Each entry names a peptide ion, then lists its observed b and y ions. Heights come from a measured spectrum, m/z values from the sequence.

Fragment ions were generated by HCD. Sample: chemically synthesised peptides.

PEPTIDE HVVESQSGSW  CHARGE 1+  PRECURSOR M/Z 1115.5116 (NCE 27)
(237.135 0.660) b2+
(336.203 0.500) b3+
(436.183 0.130) y4+
(465.246 0.740) b4+
(552.278 0.430) b5+
(651.273 0.110) y6+
(680.336 0.620) b6+
(767.368 0.520) b7+
(780.316 0.250) y7+
(824.390 0.400) b8+
(879.384 0.500) y8+
(911.422 1.000) b9+

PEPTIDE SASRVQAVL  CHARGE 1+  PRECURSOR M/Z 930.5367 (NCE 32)
(159.076 0.090) b2+
(246.108 0.070) b3+
(402.210 0.950) b4+
(430.266 0.090) y4+
(501.278 0.350) b5+
(629.337 0.260) b6+
(700.374 0.350) b7+
(799.442 1.000) b8+

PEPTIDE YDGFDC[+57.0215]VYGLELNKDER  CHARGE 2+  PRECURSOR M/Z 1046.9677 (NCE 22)
(175.119 0.100) y1+
(304.162 0.740) y2+
(336.119 0.060) b3+
(419.188 0.090) y3+
(547.283 0.040) y4+
(598.214 0.130) b5+
(661.326 0.130) y5+
(748.364 0.340) y12++
(758.245 0.050) b6+
(774.410 0.130) y6+
(805.878 0.150) y13++
(857.313 0.150) b7+
(879.412 0.040) y14++
(903.453 0.220) y7+
(907.923 1.000) y15++
(965.436 0.040) y16++
(1016.537 0.100) y8+
(1020.377 0.080) b8+
(1073.559 0.370) y9+
(1190.482 0.050) b10+
(1236.622 0.370) y10+
(1335.690 0.050) y11+
(1495.721 0.090) y12+
(1610.748 0.060) y13+
(1789.774 0.250) b15+

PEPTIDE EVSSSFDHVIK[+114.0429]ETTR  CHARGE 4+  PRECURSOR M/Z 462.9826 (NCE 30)
(175.119 0.190) y1+
(229.118 0.080) b2+
(276.167 0.120) y2+
(374.701 0.140) y5++
(377.214 0.360) y3+
(431.243 0.090) y6++
(453.905 0.080) y10+++
(482.916 0.080) y11+++
(506.257 0.600) y4+
(511.927 0.060) y12+++
(549.307 0.230) y8++
(606.820 0.280) y9++
(680.354 0.440) y10++
(723.870 1.000) y11++
(748.395 0.330) y5+
(767.386 0.340) y12++
(861.479 0.410) y6+
(960.547 0.190) y7+

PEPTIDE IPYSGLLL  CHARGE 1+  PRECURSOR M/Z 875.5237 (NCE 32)
(211.144 0.300) b2+
(245.186 0.100) y2+
(374.207 0.170) b3+
(461.239 0.180) b4+
(502.324 0.020) y5+
(518.261 0.960) b5+
(631.345 1.000) b6+
(744.429 0.300) b7+
(762.440 0.360) y7+

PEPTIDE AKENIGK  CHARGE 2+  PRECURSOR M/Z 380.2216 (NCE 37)
(147.113 0.510) y1+
(200.139 0.270) b2+
(204.134 1.000) y2+
(317.218 0.330) y3+
(344.703 0.070) y6++
(431.261 0.160) y4+
(443.225 0.070) b4+
(560.304 0.360) y5+
(688.399 0.070) y6+

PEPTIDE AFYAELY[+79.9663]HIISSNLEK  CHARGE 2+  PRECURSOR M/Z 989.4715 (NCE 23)
(147.113 0.160) y1+
(276.155 0.110) y2+
(382.176 0.150) b3+
(590.314 0.140) y5+
(677.346 0.990) y6+
(698.847 0.130) y11++
(763.369 0.120) y12++
(790.430 0.340) y7+
(798.887 0.540) y13++
(851.897 0.140) b14++
(880.419 0.840) y14++
(903.515 0.250) y8+
(938.370 0.110) b7+
(1040.573 0.520) y9+
(1188.513 0.470) b9+
(1283.603 0.530) y10+
(1301.597 1.000) b10+
(1388.629 0.130) b11+
(1396.687 0.180) y11+

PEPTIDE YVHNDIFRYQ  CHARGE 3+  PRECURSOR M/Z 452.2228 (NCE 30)
(147.076 0.110) y1+
(257.624 0.020) b4++
(263.139 0.020) b2+
(310.140 0.040) y2+
(315.138 0.320) b5++
(400.198 0.140) b3+
(421.214 0.030) y6++
(466.241 0.120) y3+
(514.241 0.060) b4+
(523.264 0.130) b8++
(546.765 0.130) y8++
(596.299 0.190) y9++
(604.796 0.030) b9++
(613.309 1.000) y4+
(629.268 0.500) b5+
(726.393 0.060) y5+
(742.352 0.030) b6+
(841.420 0.030) y6+
(955.463 0.070) y7+

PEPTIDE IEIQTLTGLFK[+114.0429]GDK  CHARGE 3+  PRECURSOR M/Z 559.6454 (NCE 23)
(147.113 0.040) y1+
(243.134 1.000) b2+
(262.140 0.030) y2+
(281.153 0.010) y4++
(319.161 0.180) y3+
(354.687 0.120) y5++
(356.218 0.090) b3+
(411.229 0.070) y6++
(439.740 0.160) y7++
(484.277 0.050) b4+
(490.264 0.270) y8++
(546.806 0.050) y9++
(561.299 0.140) y4+
(585.324 0.160) b5+
(597.330 0.120) y10++
(661.359 0.210) y11++
(679.888 0.010) b11++
(698.408 0.050) b6+
(708.367 0.250) y5+
(717.901 0.990) y12++
(765.912 0.010) b13++
(782.422 0.300) y13++
(799.456 0.010) b7+
(821.452 0.050) y6+
(856.477 0.060) b8+
(878.473 0.160) y7+
(969.562 0.030) b9+
(979.521 0.180) y8+
(1092.605 0.020) y9+
(1193.652 0.050) y10+

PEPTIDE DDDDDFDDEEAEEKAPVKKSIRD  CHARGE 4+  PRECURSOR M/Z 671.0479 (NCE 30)
(134.045 0.010) y1+
(231.061 1.000) b2+
(309.682 0.030) y5++
(346.088 0.540) b3+
(373.730 0.050) y6++
(403.230 0.010) y3+
(461.115 0.110) b4+
(471.790 0.130) y8++
(490.262 0.110) y4+
(490.947 0.040) y13+++
(507.309 0.100) y9++
(533.962 0.030) y14+++
(571.356 0.070) y10++
(576.142 0.070) b5+
(576.976 0.060) y15+++
(615.318 0.190) y16+++
(618.357 0.110) y5+
(635.878 0.110) y11++
(653.660 0.430) y17+++
(700.399 0.130) y12++
(702.683 0.390) y18+++
(723.210 0.030) b6+
(735.917 0.270) y13++
(741.026 0.290) y19+++
(746.452 0.040) y6+
(779.368 0.200) y20+++
(800.439 0.170) y14++
(817.710 0.240) y21+++
(864.960 0.130) y15++
(922.473 0.180) y16++
(942.573 0.090) y8+
(979.987 0.260) y17++
(1013.610 0.030) y9+
(1053.521 0.060) y18++
(1111.035 0.030) y19++

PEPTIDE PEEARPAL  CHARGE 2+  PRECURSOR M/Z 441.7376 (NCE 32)
(132.102 0.120) y1+
(203.139 0.050) y2+
(227.103 0.170) b2+
(300.192 0.110) y3+
(340.672 0.010) b6++
(356.145 0.030) b3+
(376.190 0.040) b7++
(456.293 0.020) y4+
(527.330 0.270) y5+
(583.283 0.030) b5+
(656.373 0.660) y6+
(680.336 0.030) b6+
(751.373 0.020) b7+
(785.415 1.000) y7+

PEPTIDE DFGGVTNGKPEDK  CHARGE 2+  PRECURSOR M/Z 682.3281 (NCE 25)
(147.113 0.130) y1+
(262.140 0.290) y2+
(263.103 0.210) b2+
(320.124 0.110) b3+
(377.146 0.440) b4+
(391.182 0.020) y3+
(444.725 0.060) y8++
(476.214 0.300) b5+
(488.235 0.880) y4+
(494.259 0.060) y9++
(522.770 0.200) y10++
(551.280 0.980) y11++
(577.262 0.130) b6+
(616.330 0.040) y5+
(624.815 0.770) y12++
(691.305 0.060) b7+
(748.326 0.050) b8+
(787.394 0.280) y7+
(876.421 0.140) b9+
(888.442 1.000) y8+
(973.474 0.020) b10+
(987.511 0.120) y9+
(1044.532 0.110) y10+
(1101.553 0.390) y11+
(1102.516 0.210) b11+
(1217.543 0.150) b12+